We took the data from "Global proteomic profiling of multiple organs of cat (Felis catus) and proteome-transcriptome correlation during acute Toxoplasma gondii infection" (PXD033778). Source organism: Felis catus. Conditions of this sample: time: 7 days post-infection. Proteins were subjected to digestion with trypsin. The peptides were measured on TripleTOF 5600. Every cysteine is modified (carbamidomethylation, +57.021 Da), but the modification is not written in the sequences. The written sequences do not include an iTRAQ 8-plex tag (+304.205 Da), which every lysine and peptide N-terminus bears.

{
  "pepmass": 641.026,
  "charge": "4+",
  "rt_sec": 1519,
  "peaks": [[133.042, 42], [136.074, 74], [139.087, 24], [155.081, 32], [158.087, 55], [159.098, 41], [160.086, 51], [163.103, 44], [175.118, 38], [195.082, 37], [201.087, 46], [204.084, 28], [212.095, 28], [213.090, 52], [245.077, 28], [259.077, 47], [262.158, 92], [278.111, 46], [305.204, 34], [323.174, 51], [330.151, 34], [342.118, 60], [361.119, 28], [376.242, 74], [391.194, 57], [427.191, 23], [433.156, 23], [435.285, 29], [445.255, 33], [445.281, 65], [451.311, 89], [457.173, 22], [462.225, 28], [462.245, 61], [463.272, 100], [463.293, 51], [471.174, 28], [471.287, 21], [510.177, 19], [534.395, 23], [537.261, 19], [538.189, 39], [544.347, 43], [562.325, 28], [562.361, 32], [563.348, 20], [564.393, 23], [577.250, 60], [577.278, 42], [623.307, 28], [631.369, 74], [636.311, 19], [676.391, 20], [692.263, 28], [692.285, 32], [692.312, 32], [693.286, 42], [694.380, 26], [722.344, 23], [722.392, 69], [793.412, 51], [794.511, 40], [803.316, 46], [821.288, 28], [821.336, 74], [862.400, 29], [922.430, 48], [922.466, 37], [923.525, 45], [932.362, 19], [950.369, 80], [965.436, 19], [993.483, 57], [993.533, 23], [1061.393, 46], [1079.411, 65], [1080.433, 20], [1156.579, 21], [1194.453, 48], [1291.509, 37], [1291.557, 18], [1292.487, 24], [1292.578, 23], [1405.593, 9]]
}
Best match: ASVCAEAYNPDEEEDDAESR
Confidence in the match: 0.99
Alternative assignments: n/a
Modified residues: only the fixed ones; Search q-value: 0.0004; Protein match: Cyclic nucleotide-binding domain-containing protein (PRKAR2B, A0ABI7XAI9); Location: 313-332; Organism: Felis catus
Matched peaks:
ion	m/z
y8	950.369
Y immonium	136.074
y7	821.336
b4	722.392
y9	1079.411
y5	577.250
y3	391.194
b7	993.483
b5	793.412
y10	1194.453
y7-H2O	803.316
y9-H2O	1061.393
b3-H2O	544.347
C(cam) immonium	133.042
y1	175.118
b6	922.466
y11	1291.509
b3	562.361
y6	692.285
a2	435.285
internal-CAE	361.119
internal-PDEE	471.174
y4	462.225
b8	1156.579
y8-H2O	932.362